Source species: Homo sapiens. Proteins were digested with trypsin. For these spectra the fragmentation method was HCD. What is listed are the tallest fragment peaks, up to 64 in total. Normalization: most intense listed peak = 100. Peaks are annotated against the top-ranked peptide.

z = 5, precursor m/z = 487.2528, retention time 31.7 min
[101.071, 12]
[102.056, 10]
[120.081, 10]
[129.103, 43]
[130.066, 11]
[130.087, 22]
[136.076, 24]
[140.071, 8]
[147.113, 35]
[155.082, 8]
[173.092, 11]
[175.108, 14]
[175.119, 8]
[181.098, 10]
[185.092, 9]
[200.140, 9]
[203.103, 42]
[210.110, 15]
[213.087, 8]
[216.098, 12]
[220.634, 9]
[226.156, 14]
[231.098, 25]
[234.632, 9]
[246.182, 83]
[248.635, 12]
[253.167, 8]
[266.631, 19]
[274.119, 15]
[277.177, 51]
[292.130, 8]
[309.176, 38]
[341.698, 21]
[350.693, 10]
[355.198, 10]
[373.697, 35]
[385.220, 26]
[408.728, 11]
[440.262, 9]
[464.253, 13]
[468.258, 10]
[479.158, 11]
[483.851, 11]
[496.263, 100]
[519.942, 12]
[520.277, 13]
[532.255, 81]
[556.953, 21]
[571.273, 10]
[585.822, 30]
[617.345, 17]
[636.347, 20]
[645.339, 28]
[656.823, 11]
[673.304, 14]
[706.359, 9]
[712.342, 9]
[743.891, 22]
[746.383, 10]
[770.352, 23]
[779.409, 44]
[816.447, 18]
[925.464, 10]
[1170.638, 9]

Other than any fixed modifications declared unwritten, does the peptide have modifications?
Yes. On the peptide: oxidation on M4.

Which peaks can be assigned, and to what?
147.113 = y1+ +K; 246.182 = y2+ +V; 816.447 = y7+; 408.728 = y7++; 1170.638 = y10+ +PKE; 585.822 = y10++; 636.347 = y11++ +T; 743.891 = y13++ +SQ; 496.263 = y13+++; 779.409 = y14++ +A; 519.942 = y14+++; 385.220 = b3+ +IRD; 532.255 = b4+ +M(ox); 266.631 = b4++; 645.339 = b5+ +I; 746.383 = b6+ +T; 373.697 = b6++; 129.103 = y1-H2O+; 130.087 = y1-NH3+; 253.167 = b2-NH3+; 468.258 = b4-CH4SO+; 617.345 = a5+; 483.851 = p-NH3^5; 203.103 = int TE-CO; 213.087 = int TE-H2O; 216.098 = int SQ; 226.156 = int PK; 231.098 = int TE; 355.198 = int PKE; 571.273 = int PTKED; 101.071 = imm Q; 102.056 = imm E; 520.277 = y14+++ isotope

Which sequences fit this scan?
IRDM(ox)ITEASQTPKEPTKEDVK
Reliability: 99%
Competing matches: none in contention

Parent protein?
Large ribosomal subunit protein mL62 (MRPL58, Q14197), residues 154 to 174.